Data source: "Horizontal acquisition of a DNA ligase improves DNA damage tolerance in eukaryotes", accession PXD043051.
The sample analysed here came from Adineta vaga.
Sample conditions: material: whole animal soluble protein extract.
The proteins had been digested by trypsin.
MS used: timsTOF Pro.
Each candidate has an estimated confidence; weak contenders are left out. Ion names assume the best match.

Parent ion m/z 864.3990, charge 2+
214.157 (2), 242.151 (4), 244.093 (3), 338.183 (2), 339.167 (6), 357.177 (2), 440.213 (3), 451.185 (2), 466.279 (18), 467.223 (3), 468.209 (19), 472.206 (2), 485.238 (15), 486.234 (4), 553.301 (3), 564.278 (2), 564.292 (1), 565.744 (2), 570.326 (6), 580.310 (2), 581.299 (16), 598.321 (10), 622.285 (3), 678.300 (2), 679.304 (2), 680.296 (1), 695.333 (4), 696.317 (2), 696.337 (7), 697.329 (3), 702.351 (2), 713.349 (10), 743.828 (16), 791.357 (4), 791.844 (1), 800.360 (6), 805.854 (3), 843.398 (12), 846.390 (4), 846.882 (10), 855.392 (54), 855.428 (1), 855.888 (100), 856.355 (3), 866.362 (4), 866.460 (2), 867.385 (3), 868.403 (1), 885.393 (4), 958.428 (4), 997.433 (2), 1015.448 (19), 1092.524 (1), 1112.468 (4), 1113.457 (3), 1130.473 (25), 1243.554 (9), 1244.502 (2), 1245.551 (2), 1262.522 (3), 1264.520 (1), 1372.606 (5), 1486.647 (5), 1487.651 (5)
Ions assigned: {"y3": 466.279, "y4": 581.299, "y5": 696.337, "y6": 843.398, "y7": 958.428, "y8": 1015.448, "y9": 1130.473, "y9^2+": 565.744, "y10": 1243.554, "y10^2+": 622.285, "y11": 1372.606, "y12": 1486.647, "y12^2+": 743.828, "y13^2+": 800.360, "b2": 242.151, "b4": 485.238, "b5": 598.321, "b6": 713.349, "b8": 885.393, "b11": 1262.522, "b13^2+": 791.357, "y4-17": 564.278, "y5-17": 679.304, "y8-18": 997.433, "y9-18": 1112.468, "y9-17": 1113.457, "y11-17^2+": 678.300, "y13-17^2+": 791.844, "b3-18": 338.183, "b3-17": 339.167, "b4-18": 467.223, "b4-17": 468.209, "b5-18": 580.310, "b6-18": 695.333, "b6-17": 696.317, "b8-18": 867.385, "b11-18": 1244.502, "a2": 214.157, "a5": 570.326, "parent-18^2+": 855.392, "parent-17^2+": 855.888, "internal NE": 244.093, "internal INE": 357.177, "internal NEID": 472.206, "y12 iso1": 1487.651}
What it could be:
1. QINEIDGDFDDYRK - almost certain
Elemental formula: C74H110N20O28
Calculated mass: 1726.7798 Da
Precursor error: +2.1 ppm
Share of listed intensity explained: 89%
Observed mass: 1726.783 Da